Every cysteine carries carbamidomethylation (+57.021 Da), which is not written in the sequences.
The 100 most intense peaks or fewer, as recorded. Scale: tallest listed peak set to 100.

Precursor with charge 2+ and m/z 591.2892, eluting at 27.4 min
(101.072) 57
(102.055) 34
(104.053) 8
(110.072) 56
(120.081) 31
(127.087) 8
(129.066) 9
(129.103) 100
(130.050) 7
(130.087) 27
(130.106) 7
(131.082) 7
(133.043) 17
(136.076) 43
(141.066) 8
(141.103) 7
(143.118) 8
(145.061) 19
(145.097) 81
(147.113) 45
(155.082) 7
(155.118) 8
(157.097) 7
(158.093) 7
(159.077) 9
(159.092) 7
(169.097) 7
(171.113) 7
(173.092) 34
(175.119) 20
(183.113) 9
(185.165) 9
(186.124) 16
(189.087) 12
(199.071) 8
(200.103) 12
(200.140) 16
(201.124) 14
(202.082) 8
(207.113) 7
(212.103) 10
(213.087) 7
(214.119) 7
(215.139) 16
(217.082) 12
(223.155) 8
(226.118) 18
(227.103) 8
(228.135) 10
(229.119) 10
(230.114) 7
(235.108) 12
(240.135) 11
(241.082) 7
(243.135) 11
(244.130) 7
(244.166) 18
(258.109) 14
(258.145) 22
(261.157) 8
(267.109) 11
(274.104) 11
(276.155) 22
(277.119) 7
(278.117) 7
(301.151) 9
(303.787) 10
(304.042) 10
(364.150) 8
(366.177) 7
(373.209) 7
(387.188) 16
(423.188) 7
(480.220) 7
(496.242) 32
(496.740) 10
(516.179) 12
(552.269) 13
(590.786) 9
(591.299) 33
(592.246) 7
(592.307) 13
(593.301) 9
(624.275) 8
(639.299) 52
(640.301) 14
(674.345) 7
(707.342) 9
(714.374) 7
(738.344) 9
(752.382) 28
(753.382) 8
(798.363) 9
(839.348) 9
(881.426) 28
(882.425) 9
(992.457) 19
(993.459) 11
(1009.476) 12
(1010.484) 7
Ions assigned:
101.072: imm Q
102.055: imm E
120.081: imm F
129.103: y1-H2O
130.087: y1-NH3
130.106: y1-H2O+i
145.097: a2
147.113: y1
155.082: b2-H2O
173.092: b2
258.145: y2-H2O
276.155: y2
301.151: b3
364.150: int. SFE
387.188: y3-H2O
496.242: y8-H2O(2+)
496.740: y8-H2O(2+)+i
552.269: y4
639.299: y5
640.301: y5+i
752.382: y6
753.382: y6+i
881.426: y7
882.425: y7+i
992.457: y8-NH3
993.459: y8-NH3+i
1009.476: y8
1010.484: y8+i
Matches:
1. TAQEISFEEK (very high)
Formula: C51H80N12O20 | Calculated mass: 1180.5612 Da | Error: +2.3 ppm | Share of listed intensity explained: 48% | Backbone bonds with an ion: 7 of 9

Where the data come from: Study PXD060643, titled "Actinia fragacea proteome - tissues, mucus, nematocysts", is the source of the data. The sample material stems from Actinia fragacea. The digestion used trypsin. Fragment spectra were generated by HCD and measured on Q Exactive HF.